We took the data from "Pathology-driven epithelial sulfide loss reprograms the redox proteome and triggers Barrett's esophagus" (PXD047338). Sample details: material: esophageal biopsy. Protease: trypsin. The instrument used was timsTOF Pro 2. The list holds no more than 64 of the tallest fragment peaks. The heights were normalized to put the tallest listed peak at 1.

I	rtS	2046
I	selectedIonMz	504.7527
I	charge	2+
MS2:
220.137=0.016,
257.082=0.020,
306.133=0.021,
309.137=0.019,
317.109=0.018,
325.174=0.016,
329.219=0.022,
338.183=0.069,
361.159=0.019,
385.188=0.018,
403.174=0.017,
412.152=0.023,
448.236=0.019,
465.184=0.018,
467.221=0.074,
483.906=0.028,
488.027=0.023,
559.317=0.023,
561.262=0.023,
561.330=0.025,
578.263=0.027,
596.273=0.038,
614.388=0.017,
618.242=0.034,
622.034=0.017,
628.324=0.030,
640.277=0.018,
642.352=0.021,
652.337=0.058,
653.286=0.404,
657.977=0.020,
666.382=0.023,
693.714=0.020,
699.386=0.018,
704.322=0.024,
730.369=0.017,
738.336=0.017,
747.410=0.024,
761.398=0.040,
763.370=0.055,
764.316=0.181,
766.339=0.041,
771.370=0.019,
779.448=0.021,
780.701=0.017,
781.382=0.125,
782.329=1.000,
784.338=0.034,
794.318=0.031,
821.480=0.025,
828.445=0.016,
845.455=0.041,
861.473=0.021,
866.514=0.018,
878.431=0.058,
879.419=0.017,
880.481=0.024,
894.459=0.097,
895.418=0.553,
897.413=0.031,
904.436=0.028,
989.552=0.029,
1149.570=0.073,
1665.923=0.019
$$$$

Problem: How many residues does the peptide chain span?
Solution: Peptide length = 8 residues.

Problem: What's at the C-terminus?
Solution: Residue: arginine (R).

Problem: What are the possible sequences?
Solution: LLEGEEYR
ID confidence: 99%

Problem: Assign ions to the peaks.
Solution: 338.183 [y2], 467.221 [y3], 596.273 [y4], 653.286 [y5], 782.329 [y6], 895.418 [y7], 578.263 [y4-H2O], 764.316 [y6-H2O]

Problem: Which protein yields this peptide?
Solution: Keratin, type II cytoskeletal 3 (KRT3, P12035), residues 505 to 512; it is shared, with other genes numbering 1.

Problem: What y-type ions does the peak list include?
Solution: y2, y3, y4, y5, y6 and y7.

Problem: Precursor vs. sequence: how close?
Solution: The theoretical value, m/z 504.7535, yields a relative error of -1.5 ppm.